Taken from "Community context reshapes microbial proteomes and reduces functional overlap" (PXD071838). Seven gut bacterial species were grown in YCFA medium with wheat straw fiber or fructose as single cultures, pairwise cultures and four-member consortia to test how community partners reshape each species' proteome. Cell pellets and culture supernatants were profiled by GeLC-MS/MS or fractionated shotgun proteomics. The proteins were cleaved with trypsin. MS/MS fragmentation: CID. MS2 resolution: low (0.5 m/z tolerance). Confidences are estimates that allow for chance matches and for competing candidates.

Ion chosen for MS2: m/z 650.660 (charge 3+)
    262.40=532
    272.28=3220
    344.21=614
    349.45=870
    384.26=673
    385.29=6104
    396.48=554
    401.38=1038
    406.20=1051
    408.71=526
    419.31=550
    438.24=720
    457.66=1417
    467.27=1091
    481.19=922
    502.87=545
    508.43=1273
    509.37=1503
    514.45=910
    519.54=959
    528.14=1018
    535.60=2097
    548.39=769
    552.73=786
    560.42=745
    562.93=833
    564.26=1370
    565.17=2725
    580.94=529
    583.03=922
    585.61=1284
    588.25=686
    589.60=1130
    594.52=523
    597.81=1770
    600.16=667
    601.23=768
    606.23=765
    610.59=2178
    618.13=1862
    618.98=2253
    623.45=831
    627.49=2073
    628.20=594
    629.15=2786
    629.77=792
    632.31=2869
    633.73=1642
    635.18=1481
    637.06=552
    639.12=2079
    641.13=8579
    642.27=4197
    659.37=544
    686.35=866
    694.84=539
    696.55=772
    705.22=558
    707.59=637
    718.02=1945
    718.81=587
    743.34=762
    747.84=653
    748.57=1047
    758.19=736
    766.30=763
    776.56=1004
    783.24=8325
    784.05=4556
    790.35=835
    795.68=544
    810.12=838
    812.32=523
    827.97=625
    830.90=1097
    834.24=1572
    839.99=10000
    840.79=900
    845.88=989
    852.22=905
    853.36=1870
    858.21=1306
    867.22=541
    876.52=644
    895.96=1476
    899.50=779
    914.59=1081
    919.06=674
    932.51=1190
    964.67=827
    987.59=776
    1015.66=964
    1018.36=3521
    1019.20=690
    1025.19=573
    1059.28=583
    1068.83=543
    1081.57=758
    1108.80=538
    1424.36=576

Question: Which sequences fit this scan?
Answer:
1. AAGANLEYEVGTM(+15.99)IEIPR (prob. 0.99)

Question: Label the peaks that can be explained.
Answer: 839.99 b16++, 783.24 y13++ or b15++, 385.29 b5+ or y3+, 272.28 y2+, 627.49 y5+, 718.02 y12-H2O++, 932.51 y8+, 914.59 y8-H2O+, 514.45 y4+, 790.35 b8+, 580.94 y10++

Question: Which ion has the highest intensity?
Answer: The signal at m/z 839.99 is annotated b16++: the first 16 residues (AAGANLEYEVGTMIEI), charge 2+.